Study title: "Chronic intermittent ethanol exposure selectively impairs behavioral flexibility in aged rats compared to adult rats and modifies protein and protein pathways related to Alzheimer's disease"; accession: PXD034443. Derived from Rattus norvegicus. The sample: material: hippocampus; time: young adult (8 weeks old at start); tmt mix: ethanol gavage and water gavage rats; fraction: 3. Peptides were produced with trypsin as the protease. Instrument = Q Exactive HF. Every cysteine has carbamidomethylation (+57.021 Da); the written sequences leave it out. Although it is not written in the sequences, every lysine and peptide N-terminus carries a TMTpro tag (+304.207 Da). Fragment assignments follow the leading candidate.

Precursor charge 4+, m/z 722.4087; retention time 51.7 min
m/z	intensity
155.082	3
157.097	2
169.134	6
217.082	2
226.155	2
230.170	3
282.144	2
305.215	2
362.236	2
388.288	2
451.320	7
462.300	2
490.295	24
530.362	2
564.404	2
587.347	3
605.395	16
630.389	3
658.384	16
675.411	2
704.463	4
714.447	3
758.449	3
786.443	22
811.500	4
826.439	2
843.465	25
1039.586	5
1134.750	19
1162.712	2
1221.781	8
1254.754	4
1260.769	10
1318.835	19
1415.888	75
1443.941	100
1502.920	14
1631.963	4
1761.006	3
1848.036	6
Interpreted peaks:
451.32	y1 +K
605.40	y3 +PG
1134.75	y5 +PK
1221.78	y6 +S
1318.84	y7 +P
1415.89	y8 +P
1502.92	y9 +S
1631.96	y10 +E
1761.01	y11 +E
1848.04	y12 +S
362.24	b1 +G
490.30	b2 +Q
587.35	b3 +P
658.38	b4 +A
786.44	b5 +Q
843.47	b6 +G
1039.59	b8 +PV
826.44	b6-NH3
462.30	a2
630.39	a4
758.45	a5
155.08	int. GP
217.08	int. SE
282.14	int. SPP
530.36	int. PK
714.45	int. PSPK
811.50	int. PPSPK
305.22	intact tag
First choice: GQPAQGPVSEESPPSPKPGK
Probability correct: 99%
Backbone bonds with an ion: 16 of 19; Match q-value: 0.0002; Precursor neutral mass: 2885.606 Da